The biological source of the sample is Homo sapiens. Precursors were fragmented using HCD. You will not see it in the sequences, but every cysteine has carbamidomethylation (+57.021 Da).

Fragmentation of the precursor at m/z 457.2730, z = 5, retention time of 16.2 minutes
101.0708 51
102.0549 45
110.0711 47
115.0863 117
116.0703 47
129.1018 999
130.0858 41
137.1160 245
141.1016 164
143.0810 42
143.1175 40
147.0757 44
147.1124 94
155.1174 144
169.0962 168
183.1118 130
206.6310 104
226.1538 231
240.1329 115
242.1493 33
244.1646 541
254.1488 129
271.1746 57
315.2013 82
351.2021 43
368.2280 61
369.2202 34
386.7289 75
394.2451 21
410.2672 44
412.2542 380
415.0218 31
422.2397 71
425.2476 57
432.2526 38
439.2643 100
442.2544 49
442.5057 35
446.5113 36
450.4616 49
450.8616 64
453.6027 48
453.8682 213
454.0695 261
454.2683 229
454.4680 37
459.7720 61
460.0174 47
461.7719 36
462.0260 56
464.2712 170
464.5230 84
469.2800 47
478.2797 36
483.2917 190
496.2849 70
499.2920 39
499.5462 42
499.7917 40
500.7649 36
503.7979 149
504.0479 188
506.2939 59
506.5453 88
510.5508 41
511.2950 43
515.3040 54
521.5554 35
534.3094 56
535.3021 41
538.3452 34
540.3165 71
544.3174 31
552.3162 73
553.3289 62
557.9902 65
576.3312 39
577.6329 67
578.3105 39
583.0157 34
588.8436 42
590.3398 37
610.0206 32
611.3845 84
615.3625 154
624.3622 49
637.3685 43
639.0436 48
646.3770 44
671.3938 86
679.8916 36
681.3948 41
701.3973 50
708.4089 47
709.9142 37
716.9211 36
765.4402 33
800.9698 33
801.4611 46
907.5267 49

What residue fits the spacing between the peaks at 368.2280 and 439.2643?
The two peaks differ by 71.0363; this matches alanine (A), residue mass 71.0371.

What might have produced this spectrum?
KAAPAPKAQKGQKAPAQKAPAPK
P(correct): 99%
Other candidates: n/a

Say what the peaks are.
129.1018 y1-H2O
244.1646 y2
412.2542 y4
454.0695 p-NH3^5 isotope
226.1538 y2-H2O
454.2683 y9++
453.8682 p-NH3^5
483.2917 y5
615.3625 y18+++
183.1118 b2-NH3
254.1488 b3-NH3
240.1329 int(AAP)
206.6310 y4++
439.2643 b5
147.1124 y1
671.3938 y20+++
611.3845 y6
315.2013 y3
540.3165 y16+++
422.2397 b5-NH3
496.2849 int(PAQKA)
557.9902 b17+++
368.2280 b4
425.2476 int(PKAQ)
271.1746 b3
515.3040 b16+++
101.0708 Imm-Q
907.5267 y9
624.3622 b19+++
639.0436 y19+++
801.4611 y16-NH3++
646.3770 y13++
351.2021 b4-NH3
588.8436 b12++
130.0858 y1-NH3
432.2526 b9++
679.8916 b14-NH3++
583.0157 y17+++
242.1493 y5++
394.2451 y4-H2O

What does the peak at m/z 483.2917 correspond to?
Identity of m/z 483.2917: y5 - the last 5 residues (APAPK), charge 1+.

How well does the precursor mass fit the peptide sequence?
Theoretical m/z 457.2749; mass error -4.2 ppm.